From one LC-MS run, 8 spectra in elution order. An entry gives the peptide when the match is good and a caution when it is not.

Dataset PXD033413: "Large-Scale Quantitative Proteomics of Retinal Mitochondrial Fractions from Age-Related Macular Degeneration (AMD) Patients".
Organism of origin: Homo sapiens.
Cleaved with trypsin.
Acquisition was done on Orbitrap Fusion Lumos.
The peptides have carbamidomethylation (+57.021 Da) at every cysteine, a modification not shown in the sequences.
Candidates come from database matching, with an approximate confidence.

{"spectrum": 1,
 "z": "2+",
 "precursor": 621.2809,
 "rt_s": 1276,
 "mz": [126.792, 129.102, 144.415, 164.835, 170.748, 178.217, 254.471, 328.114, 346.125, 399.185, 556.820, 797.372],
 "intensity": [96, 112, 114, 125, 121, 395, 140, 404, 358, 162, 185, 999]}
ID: DTEVPGHCQAK [toss-up, 60%]; else another sequence or form [toss-up, 40%]
Ions assigned:
ion	m/z
y_1-H2O+	129.102
b_3-H2O+	328.114
b_3+	346.125
y_7++	399.185
y_7+	797.372

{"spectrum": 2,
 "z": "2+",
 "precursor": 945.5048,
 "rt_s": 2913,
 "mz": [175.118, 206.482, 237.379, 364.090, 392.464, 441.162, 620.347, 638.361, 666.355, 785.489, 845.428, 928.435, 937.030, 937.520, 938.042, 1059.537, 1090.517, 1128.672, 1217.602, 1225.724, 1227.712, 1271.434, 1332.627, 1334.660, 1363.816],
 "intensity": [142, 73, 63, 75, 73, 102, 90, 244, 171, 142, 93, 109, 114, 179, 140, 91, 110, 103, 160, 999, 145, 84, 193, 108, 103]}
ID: no confident match

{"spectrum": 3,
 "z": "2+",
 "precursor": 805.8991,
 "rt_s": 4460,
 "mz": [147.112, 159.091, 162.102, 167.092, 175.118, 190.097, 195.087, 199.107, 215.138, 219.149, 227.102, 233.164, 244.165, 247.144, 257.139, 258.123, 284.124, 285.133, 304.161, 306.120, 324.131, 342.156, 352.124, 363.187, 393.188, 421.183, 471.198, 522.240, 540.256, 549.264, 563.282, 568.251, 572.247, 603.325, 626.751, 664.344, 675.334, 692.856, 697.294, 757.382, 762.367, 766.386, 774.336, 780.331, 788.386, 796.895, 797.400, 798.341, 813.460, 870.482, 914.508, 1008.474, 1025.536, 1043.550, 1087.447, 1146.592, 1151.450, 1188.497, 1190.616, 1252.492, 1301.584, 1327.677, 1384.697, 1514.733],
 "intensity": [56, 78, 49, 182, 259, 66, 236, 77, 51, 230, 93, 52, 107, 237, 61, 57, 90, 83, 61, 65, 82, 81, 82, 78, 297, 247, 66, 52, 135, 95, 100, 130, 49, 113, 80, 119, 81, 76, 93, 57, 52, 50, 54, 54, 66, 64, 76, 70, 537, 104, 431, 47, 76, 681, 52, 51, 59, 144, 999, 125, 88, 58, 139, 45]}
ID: not identified

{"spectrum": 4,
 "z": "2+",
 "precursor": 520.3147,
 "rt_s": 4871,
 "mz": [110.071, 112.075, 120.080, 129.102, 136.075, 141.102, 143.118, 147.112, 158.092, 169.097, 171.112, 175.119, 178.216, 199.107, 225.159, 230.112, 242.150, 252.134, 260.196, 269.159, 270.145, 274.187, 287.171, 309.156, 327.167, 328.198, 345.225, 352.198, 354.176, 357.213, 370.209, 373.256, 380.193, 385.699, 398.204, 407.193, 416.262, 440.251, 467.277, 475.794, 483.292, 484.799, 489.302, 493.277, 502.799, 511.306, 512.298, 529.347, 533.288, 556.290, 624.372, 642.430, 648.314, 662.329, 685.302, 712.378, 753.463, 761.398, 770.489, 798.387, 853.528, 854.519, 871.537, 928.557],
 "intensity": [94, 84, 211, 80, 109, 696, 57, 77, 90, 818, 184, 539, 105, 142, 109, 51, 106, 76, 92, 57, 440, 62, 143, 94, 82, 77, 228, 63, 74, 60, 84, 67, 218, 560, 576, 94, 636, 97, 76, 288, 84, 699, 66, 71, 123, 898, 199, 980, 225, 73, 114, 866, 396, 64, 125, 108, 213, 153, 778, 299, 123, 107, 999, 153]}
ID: no confident match

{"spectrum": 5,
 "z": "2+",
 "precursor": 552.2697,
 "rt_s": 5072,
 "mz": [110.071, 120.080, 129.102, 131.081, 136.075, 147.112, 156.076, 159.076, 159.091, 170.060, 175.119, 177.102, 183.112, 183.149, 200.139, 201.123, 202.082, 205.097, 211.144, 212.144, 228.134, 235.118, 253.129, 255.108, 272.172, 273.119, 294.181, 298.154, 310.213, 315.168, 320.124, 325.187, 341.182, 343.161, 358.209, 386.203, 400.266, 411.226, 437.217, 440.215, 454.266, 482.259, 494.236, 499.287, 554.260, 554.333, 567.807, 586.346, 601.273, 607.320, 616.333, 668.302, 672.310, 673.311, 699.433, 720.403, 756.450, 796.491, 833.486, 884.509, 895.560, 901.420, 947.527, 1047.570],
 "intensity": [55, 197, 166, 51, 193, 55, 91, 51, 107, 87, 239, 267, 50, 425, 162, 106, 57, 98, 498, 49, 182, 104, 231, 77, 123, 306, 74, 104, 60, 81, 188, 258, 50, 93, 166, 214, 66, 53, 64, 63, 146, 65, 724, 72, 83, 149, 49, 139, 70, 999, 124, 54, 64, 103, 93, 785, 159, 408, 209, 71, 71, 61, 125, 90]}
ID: none found

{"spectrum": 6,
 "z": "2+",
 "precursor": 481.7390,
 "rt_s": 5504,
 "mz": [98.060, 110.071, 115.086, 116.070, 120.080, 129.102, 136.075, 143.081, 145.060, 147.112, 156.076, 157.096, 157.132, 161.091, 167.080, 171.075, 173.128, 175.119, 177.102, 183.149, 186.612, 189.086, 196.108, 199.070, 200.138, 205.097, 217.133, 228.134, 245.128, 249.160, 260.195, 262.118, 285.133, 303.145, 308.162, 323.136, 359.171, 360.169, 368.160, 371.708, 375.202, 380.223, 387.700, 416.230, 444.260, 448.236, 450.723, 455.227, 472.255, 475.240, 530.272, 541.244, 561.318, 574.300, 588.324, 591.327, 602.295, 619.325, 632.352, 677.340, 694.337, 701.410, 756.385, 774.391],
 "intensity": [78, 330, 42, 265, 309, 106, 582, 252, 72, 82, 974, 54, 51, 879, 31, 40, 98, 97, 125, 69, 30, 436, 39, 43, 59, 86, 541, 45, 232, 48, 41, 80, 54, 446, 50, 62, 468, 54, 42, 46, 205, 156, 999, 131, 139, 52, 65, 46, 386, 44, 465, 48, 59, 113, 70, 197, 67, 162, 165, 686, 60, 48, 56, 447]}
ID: no reliable match

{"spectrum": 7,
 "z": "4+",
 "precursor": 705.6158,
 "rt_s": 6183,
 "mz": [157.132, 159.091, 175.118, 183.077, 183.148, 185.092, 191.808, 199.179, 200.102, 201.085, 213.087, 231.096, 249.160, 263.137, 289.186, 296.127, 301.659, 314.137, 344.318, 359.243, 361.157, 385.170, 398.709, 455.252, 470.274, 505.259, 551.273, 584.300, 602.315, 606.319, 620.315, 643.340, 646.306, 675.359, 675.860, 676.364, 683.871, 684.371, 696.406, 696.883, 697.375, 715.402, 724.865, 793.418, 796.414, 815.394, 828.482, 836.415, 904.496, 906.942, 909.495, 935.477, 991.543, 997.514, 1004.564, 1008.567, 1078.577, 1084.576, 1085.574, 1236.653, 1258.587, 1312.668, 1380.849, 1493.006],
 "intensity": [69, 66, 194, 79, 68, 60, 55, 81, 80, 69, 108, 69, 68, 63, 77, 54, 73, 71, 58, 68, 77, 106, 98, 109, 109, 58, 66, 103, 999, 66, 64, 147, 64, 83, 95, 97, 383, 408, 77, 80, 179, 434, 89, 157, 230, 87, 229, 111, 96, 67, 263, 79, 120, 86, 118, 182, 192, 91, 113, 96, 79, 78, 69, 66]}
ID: KHVASCLLVSDTSTELSYILPSEAAK [very likely, 90%]
Theoretical neutral mass: 2818.4423 Da
Bond coverage: 10 of 25
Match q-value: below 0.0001
From protein: ATP-binding cassette sub-family A member 2 (ABCA2, Q9BZC7)
Ions assigned:
ion	m/z
int EA-H2O	183.077
int PS	185.092
int EA	201.085
int TE-H2O	213.087
int TE	231.096
y_3+	289.186
y_6++	301.659
int PSE	314.137
int PSEA	385.170
b_7++	398.709
b_8++	455.252
y_5+	505.259
y_6-H2O+	584.300
y_6+	602.315
y_7+	715.402
b_7+	796.414
y_8+	828.482
b_8+	909.495
y_9+	991.543
b_9+	1008.567
y_10+	1078.577

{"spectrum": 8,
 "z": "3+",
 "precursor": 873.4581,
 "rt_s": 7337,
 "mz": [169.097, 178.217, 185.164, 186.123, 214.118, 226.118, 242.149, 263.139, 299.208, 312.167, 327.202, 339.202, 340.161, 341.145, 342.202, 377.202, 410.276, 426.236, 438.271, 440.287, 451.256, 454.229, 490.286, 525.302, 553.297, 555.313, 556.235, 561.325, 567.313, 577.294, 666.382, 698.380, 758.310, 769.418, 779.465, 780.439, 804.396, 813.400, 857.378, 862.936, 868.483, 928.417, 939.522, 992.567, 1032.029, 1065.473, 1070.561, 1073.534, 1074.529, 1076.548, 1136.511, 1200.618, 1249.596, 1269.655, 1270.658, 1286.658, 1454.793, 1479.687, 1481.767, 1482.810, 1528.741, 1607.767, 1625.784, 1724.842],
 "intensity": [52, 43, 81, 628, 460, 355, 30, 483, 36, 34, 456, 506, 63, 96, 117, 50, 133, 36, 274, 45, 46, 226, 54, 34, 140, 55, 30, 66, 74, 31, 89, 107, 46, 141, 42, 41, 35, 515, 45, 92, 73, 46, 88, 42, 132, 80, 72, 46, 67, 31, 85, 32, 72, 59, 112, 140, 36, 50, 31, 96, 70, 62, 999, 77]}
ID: no peptide assigned
Part of the spectrum fits: NVLLDPQLVPGGGASEMAVAHALTEK (3+, m/z 873.12): b_2+ 214.118, b_3+ 327.202, y_3+ 377.202, b_4+ 440.287, y_4+ 490.286, b_5+ 555.313, y_5+ 561.325, y_6+ 698.380, y_7+ 769.418, y_8+ 868.483, y_9+ 939.522, y_10+ 1070.561, y_16+ 1528.741